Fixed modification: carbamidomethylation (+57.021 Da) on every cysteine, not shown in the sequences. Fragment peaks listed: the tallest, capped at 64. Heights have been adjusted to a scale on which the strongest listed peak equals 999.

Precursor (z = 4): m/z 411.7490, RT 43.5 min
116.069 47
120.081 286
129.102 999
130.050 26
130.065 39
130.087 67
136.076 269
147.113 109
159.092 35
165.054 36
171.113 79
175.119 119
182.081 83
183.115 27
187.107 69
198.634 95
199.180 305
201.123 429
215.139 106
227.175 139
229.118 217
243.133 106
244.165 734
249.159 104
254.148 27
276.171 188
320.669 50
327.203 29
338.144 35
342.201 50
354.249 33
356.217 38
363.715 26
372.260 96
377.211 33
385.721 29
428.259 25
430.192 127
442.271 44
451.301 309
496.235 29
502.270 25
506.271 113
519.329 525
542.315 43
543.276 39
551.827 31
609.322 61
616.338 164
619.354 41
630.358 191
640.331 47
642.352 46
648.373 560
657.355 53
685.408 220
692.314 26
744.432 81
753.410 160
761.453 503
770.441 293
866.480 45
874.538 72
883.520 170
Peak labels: [(147.113, "y1+"), (244.165, "y2+"), (372.260, "y3+"), (519.329, "y4+"), (648.373, "y5+"), (761.453, "y6+"), (874.538, "y7+"), (551.827, "y9++"), (129.102, "b2++"), (657.355, "b6+"), (770.441, "b7+"), (385.721, "b7++"), (883.520, "b8+"), (442.271, "b8++"), (130.087, "y1-NH3+"), (354.249, "y3-H2O+"), (630.358, "y5-H2O+"), (744.432, "y6-NH3+"), (327.203, "b3-NH3+"), (640.331, "b6-NH3+"), (320.669, "b6-NH3++"), (753.410, "b7-NH3+"), (377.211, "b7-NH3++"), (199.180, "LL-CO internal"), (201.123, "DL-CO internal"), (215.139, "LE-CO internal"), (227.175, "LL internal"), (229.118, "DL internal"), (243.133, "LE internal"), (276.171, "FK internal"), (342.201, "DLL internal"), (356.217, "LLE internal"), (120.081, "Imm-F")]
Proposed sequence: KKSPTDLLLEFKPK (99%)
Modifications: none
Elemental formula: C77H130N18O21
Calculated mass: 1642.9658 Da
Explained intensity: 74%
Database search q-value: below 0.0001
Organism: Sordaria macrospora
Neutral mass: 1642.967 Da
Residues whose order the peaks leave open: S3-T5

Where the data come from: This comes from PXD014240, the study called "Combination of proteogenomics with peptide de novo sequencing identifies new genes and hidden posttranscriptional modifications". The biological material was derived from Sordaria macrospora. Conditions of this sample: strain: R19027 (wild type); genotype: wild type; genome: PRJNA391581; material: mycelium; time: 7 days; medium: BMM liquid medium; method: trypsin digestion, pH 8. Proteins were subjected to digestion with trypsin.